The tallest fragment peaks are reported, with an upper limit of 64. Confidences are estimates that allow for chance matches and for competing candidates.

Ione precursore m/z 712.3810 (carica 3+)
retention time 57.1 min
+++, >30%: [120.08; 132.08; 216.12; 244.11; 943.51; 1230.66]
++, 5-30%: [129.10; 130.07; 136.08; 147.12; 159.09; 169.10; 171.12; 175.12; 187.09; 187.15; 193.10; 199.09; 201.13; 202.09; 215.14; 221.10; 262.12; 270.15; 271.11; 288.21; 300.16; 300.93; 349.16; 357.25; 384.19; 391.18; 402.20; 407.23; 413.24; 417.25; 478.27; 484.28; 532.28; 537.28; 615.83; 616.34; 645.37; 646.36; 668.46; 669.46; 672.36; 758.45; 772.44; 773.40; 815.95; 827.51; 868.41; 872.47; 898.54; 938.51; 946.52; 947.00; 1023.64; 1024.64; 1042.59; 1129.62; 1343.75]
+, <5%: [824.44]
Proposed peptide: GWFNSSLITSVAVTGHAPYK 99%
Elemental formula: C99H147N25O28
Share of listed intensity explained: 62%
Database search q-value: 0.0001
Stretches of unproven order: G1-W2, S6-L7, T14-H16, P18-Y19
Ion assignments:
mz,ion
147.12,y1
407.23,y3
478.27,y4
773.40,y7
872.47,y8
943.51,y9
1042.59,y10
1129.62,y11
1230.66,y12
615.83,y12²⁺
1343.75,y13
772.44,y15²⁺
815.95,y16²⁺
946.52,y18²⁺
244.11,b2
391.18,b3
129.10,y1-H2O
216.12,a2
169.10,int AP
171.12,int VA
187.15,int IT-CO
201.13,int SL
202.09,int NS
215.14,int IT
262.12,int FN
349.16,int FNS
402.20,int NSSL
120.08,imm. F
136.08,imm. Y
159.09,imm. W
616.34,y12²⁺ iso1

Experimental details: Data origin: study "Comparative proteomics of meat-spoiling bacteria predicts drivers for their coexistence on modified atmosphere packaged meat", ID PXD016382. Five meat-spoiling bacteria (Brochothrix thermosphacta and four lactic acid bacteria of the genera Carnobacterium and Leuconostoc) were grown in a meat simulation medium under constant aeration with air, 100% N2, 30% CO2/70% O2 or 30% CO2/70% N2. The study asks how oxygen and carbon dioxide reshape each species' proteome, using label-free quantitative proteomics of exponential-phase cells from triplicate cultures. Sample conditions: material: bacterial cells; medium: meat simulation medium; time: exponential growth phase. Enzymatic digestion was performed using trypsin. Fragmentation was carried out by HCD, with Q Exactive HF-X as the instrument.